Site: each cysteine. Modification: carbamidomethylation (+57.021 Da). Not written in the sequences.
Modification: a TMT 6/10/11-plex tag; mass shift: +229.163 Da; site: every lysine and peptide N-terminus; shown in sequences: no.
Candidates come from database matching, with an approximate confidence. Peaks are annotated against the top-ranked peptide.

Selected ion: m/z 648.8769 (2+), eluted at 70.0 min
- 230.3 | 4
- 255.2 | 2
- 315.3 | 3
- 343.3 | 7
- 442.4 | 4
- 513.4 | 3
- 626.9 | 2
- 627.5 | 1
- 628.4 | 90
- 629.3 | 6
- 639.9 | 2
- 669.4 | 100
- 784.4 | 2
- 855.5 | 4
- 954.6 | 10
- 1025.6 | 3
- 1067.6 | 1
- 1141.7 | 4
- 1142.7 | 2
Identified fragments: y7 669.4, y8 +D 784.4, y9 +A 855.5, b2 +IV 442.4, b3 +A 513.4, b4 +D 628.4, b9 1025.6, y2-NH3 255.2, a1 315.3, y10 or b8 954.6, precursor-H2O(2+) 639.9, b4 isotope 629.3
Best match: IVADPATGAPR, 0.99
Elemental formula: C54[13C]4H98N15[15N]O17 | Calculated monoisotopic mass: 1295.7400 Da | Error: -0.6 ppm | Explained intensity: 91% | Backbone bonds with an ion: 4 of 10 | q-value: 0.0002 | Protein match: Pre-mRNA-splicing factor RSE1 (PAPYR_6125, A0ABQ8UH97) | Position in protein: 932-942 | Organism: Paratrimastix pyriformis | Precursor neutral mass: 1295.739 Da | Residues whose order the peaks leave open: I1-V2, P5-A9, P10-R11

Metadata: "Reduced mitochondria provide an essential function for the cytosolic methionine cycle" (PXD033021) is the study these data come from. Sample species: Paratrimastix pyriformis. Experimental condition: material: cells; tmt channels: differential centrifugation subcellular fractions (LOPIT). Cleaved with trypsin. Instrument: Orbitrap Fusion (fragmentation by CID). MS2 resolution: low (0.5 m/z tolerance).